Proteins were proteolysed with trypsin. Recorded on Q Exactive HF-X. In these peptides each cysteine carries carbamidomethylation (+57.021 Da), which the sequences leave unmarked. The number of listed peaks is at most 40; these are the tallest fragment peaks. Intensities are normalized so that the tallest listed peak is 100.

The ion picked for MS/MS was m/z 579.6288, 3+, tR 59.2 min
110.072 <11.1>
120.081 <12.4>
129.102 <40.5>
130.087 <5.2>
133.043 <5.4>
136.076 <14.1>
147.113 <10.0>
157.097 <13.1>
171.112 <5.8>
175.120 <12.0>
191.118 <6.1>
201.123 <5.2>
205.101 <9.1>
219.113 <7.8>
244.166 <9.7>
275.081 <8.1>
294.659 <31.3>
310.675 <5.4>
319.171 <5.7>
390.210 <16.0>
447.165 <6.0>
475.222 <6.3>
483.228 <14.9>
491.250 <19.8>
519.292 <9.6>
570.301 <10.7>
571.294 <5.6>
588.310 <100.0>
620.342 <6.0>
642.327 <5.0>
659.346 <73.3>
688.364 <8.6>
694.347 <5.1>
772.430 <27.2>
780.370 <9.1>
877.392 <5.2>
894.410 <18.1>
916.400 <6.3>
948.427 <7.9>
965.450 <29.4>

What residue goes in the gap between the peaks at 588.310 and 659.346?
Observed 71.036, residue mass 71.037, matched to alanine (A).

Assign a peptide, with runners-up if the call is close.
KYNITCNAIAPTAGSR [confident]

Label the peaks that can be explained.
[(175.120, "y1"), (319.171, "y3"), (390.210, "y4"), (588.310, "y6"), (294.659, "y6²⁺"), (659.346, "y7"), (772.430, "y8"), (519.292, "b4"), (620.342, "b5"), (310.675, "b5²⁺"), (780.370, "b6"), (894.410, "b7"), (965.450, "b8"), (483.228, "b8²⁺"), (570.301, "y6-H2O"), (642.327, "y7-NH3"), (877.392, "b7-NH3"), (948.427, "b8-NH3"), (275.081, "CN internal"), (447.165, "TCNA internal"), (133.043, "imm C(cam)"), (136.076, "imm Y")]

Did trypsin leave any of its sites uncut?
1 found, after K1.